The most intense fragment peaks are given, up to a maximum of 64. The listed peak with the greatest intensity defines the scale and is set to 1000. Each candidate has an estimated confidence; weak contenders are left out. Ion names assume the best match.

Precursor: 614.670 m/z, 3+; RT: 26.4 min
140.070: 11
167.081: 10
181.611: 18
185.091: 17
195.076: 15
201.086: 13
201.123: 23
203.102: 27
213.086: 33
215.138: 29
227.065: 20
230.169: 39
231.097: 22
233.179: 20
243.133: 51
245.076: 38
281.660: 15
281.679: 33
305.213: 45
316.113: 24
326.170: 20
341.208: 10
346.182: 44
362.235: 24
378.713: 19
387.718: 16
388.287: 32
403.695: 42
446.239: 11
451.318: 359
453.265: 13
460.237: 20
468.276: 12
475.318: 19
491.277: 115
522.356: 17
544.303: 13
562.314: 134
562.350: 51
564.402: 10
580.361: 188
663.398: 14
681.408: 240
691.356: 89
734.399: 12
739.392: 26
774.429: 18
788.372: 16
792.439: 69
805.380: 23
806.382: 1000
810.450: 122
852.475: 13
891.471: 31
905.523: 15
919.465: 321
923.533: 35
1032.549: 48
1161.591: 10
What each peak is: y1 +K[TMTpro] at 451.318, y2 +E at 580.361, y3 +T at 681.408, y3++ at 341.208, y4 +E at 810.450, y5 +L at 923.533, b1 +[TMTpro]-G at 362.235, b2 +E at 491.277, b3 +A at 562.314, b4 +E at 691.356, b5 +D at 806.382, b6 +I at 919.465, b7 +L at 1032.549, b8 +E at 1161.591, y2-H2O at 562.350, y2-H2O++ at 281.679, y3-H2O at 663.398, y4-H2O at 792.439, y5-H2O at 905.523, y5-H2O++ at 453.265, b3-H2O at 544.303, b5-H2O at 788.372, a6 at 891.471, int EA at 201.086, int ET-CO at 203.102, int ET-H2O at 213.086, int LE-CO at 215.138, int ED-H2O at 227.065, int ET at 231.097, int LE at 243.133, int ED at 245.076, int AED at 316.113, whole tag at 305.213
Candidates, best first:
#1 [TMTpro]-GEAEDILETEK[TMTpro] | confident
Modifications: a TMTpro tag on the N-terminus and a TMTpro tag on K11; Chemical formula: C67[13C]14H134N14[15N]4O29; Theoretical neutral mass: 1840.9915 Da; Backbone bonds with an ion: 10 of 10

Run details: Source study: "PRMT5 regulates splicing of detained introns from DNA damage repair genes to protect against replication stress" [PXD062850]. The sample is from Homo sapiens. Recorded for this sample: material: Merkel cell carcinoma cells. Protease for the digest: trypsin. MS instrument: Orbitrap Eclipse | fragmentation: HCD.